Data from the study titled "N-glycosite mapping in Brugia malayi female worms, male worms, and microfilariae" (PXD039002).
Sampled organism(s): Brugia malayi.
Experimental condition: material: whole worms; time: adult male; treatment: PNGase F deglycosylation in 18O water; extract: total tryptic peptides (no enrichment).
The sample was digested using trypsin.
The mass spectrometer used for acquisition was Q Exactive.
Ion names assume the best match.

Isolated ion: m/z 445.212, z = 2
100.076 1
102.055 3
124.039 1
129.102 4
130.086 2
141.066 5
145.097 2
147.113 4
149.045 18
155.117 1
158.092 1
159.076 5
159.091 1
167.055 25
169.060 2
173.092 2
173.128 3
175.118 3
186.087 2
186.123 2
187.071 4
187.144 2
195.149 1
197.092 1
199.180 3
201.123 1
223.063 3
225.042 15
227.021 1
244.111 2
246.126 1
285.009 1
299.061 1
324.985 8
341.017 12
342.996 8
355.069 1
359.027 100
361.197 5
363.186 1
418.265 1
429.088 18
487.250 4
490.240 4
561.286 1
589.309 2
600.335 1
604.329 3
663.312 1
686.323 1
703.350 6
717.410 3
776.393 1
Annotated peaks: immonium E (102.06), y1-NH3 (158.09), a2 (159.08), immonium W (159.09), b2-H2O (169.06), y1 (175.12), b2 (187.07), y2 (361.20), y3 (490.24), y4 (589.31), y5-NH3 (686.32), y5 (703.35)
Best hit: GENVEWR, 0.90
Modified residues: none
Molecular formula: C38H56N12O13
Calculated mass: 888.4090 Da
Explained intensity: 12%
Backbone bonds with an ion: 5 of 6
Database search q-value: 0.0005
Taxon: Brugia malayi
Neutral mass: 888.409 Da